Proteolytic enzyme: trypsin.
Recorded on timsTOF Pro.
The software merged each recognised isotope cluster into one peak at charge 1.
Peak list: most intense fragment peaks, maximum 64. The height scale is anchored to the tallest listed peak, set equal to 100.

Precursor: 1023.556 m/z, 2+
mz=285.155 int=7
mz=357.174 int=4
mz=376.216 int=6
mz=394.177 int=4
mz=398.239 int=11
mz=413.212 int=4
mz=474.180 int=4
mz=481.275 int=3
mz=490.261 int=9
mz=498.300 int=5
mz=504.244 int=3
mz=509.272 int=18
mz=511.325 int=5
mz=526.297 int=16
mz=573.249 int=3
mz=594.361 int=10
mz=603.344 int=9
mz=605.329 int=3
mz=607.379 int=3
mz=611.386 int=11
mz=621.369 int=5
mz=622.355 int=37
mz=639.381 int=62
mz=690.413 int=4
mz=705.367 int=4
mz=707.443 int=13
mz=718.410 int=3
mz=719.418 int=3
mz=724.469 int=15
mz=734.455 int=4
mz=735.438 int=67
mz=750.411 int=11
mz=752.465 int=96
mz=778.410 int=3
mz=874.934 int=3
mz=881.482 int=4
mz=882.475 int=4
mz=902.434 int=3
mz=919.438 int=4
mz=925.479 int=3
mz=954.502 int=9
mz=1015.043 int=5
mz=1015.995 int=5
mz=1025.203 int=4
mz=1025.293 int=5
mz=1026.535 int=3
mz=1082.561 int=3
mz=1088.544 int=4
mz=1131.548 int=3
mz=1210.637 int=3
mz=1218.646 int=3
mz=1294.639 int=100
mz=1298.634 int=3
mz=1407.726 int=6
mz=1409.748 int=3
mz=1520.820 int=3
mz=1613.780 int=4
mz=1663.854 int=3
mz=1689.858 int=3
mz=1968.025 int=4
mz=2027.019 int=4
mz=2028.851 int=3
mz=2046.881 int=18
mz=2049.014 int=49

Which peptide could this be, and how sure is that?
GNLLQLLPDQGFFLNTQK
Est. probability: 99%

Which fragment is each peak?
  1294.639 y11
  752.465 b7
  735.438 b7-NH3
  639.381 b6
  622.355 b6-NH3
  509.272 b5-NH3
  526.297 b5
  724.469 a7
  750.411 y6
  611.386 a6
  398.239 b4
  603.344 y5
  954.502 y8
  490.261 y4
  285.155 b3
  1407.726 y12
  376.216 y3
  1015.043 prec-NH3²⁺
  621.369 b6-H2O
  498.300 a5
  881.482 y15²⁺
  734.455 b7-H2O
  1520.820 y13
  1082.561 y9